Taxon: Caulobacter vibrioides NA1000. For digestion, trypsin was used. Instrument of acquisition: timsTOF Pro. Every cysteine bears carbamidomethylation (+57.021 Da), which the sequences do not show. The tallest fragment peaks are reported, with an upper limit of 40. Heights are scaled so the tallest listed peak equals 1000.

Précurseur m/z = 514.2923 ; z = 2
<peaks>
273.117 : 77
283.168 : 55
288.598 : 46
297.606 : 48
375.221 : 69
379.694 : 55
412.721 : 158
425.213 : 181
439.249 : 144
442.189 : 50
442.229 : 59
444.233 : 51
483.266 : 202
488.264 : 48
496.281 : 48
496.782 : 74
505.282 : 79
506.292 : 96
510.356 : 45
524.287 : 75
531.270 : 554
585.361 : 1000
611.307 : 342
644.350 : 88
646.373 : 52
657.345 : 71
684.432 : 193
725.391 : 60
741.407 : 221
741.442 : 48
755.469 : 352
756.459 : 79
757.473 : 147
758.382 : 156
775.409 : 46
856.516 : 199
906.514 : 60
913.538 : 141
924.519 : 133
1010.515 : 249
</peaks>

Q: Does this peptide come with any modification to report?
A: None.

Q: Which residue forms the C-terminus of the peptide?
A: Lysine, i.e. K.

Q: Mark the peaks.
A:
375.221	y3 +VEK
585.361	y5 +PL
684.432	y6 +V
755.469	y7 +A
856.516	y8 +T
913.538	y9 +G
273.117	b3 +NGT
425.213	b5-H2O

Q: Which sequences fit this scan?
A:
* NGTAVPLVEK | secure, 99%

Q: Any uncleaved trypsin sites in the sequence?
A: Missed sites: 0.

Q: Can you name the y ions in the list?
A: y3, y5, y6, y7, y8 and y9.

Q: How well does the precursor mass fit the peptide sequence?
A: Taking 514.2928 as the calculated m/z, the error equals -0.9 ppm.